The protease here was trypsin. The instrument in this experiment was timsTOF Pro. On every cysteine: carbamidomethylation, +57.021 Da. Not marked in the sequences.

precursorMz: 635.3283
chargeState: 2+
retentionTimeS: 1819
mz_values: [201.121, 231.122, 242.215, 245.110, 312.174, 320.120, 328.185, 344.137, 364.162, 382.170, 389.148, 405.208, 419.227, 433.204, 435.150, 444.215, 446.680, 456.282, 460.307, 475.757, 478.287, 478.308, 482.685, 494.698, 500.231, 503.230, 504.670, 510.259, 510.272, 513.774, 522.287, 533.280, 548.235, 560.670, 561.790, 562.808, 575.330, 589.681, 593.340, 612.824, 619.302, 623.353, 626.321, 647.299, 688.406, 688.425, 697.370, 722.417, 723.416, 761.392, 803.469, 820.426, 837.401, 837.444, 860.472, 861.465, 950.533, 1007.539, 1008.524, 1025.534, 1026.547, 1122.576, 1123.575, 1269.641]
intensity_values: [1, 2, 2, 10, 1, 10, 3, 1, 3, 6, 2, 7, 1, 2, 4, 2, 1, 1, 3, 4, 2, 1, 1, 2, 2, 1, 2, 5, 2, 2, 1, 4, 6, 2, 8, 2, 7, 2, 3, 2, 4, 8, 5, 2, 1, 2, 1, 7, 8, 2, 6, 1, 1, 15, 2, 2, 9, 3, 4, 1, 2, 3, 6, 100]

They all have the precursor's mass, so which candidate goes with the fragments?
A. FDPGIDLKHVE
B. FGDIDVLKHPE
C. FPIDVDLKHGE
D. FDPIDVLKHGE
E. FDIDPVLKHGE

FGDIDVLKHPE (B). Matched b and y ions stand at 3 for A, 17 for B, 4 for C, 4 for D and 4 for E.

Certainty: 99%
Ions assigned: 245.110 (y2); 382.170 (y3); 510.272 (y4); 623.353 (y5); 312.174 (y5 2+); 722.417 (y6); 837.444 (y7); 419.227 (y7 2+); 950.533 (y8); 533.280 (y9 2+); 320.120 (b3); 433.204 (b4); 548.235 (b5); 647.299 (b6); 1025.534 (b9); 1122.576 (b10); 561.790 (b10 2+); 364.162 (y3-H2O); 820.426 (y7-NH3); 1007.539 (b9-H2O); 1008.524 (b9-NH3); 405.208 (a4); 619.302 (a6); 626.321 (parent-H2O 2+); 1269.641 (parent); 328.185 (int(IDV)); 456.282 (int(DVLK)); 478.308 (int(VLKH))